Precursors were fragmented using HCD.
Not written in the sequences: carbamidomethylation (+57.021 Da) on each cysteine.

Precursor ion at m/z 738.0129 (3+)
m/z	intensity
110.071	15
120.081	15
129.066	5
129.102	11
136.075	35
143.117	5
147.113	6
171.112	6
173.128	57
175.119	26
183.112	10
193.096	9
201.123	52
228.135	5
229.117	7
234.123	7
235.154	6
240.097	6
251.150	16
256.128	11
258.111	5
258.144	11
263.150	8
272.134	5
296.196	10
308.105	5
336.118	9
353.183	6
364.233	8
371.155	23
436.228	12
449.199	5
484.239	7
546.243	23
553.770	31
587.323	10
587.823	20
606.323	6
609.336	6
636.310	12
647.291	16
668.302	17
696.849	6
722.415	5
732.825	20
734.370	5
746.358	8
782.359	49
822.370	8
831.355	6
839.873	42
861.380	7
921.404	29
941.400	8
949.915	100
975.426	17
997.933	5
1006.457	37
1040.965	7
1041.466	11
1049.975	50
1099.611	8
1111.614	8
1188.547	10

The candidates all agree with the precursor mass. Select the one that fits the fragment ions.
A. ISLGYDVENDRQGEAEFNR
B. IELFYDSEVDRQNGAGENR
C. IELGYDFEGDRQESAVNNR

It's A: ISLGYDVENDRQGEAEFNR.

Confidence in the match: very high, 99%
Interpreted peaks:
  120.081 immonium F
  136.075 immonium Y
  143.117 internal LG-CO
  171.112 internal LG
  173.128 a2
  175.119 y1
  183.112 b2-H2O
  201.123 b2
  229.117 internal VE
  258.144 internal SLG
  272.134 y2-NH3
  296.196 b3-H2O
  336.118 internal GYD
  436.228 y3
  449.199 internal LGYD
  553.770 y9²⁺
  636.310 y5
  668.302 y11²⁺
  732.825 y12²⁺
  782.359 y13²⁺
  822.370 y7
  831.355 y14-NH3²⁺
  839.873 y14²⁺
  921.404 y15²⁺
  941.400 y16-NH3²⁺
  949.915 y16²⁺
  1006.457 y17²⁺
  1040.965 y18-H2O²⁺
  1041.466 y18-NH3²⁺
  1049.975 y18²⁺